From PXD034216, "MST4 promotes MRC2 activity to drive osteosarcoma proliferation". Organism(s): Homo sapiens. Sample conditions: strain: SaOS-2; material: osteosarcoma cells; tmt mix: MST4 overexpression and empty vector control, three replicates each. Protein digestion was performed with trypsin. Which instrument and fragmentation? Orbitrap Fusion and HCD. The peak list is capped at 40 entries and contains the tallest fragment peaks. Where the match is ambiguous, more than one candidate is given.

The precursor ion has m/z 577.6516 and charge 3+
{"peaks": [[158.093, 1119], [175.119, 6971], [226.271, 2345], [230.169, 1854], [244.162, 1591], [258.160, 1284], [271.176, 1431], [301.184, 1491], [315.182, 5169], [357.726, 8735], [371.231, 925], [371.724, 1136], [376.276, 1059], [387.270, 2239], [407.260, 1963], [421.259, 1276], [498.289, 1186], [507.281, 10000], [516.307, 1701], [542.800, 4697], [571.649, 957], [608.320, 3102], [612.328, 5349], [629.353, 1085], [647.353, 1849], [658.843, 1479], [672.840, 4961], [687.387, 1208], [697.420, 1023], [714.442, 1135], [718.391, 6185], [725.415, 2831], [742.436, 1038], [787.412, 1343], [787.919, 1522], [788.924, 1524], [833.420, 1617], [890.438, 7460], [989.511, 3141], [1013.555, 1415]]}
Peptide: [TMT6plex]-RENIVGDAMEVLR
How sure: 99%
Not ruled out: none
Elemental formula: C70[13C]4H128N21[15N]O23S | Calculated monoisotopic mass: 1729.9348 Da | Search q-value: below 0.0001 | Source protein: Probable E3 ubiquitin-protein ligase HERC4 (HERC4, Q5GLZ8) | Protein's organism: Homo sapiens | Measured neutral mass: 1729.933 Da | Residues the ladder does not order: R1-E2, V11-L12
Fragment annotation:
158.093: y1-NH3
175.119: y1
230.169: whole tag
258.160: b2^2+
271.176: y2-NH3
315.182: b3^2+
371.724: b4^2+
387.270: y3
421.259: b5^2+
498.289: b2-NH3
507.281: b7^2+
542.800: b8^2+
571.649: parent-H2O^3+
608.320: b9^2+
612.328: b3-NH3
629.353: b3
647.353: y5
672.840: b10^2+
714.442: a4
718.391: y6
725.415: b4-NH3
742.436: b4
833.420: y7
890.438: y8
989.511: y9
1013.555: b7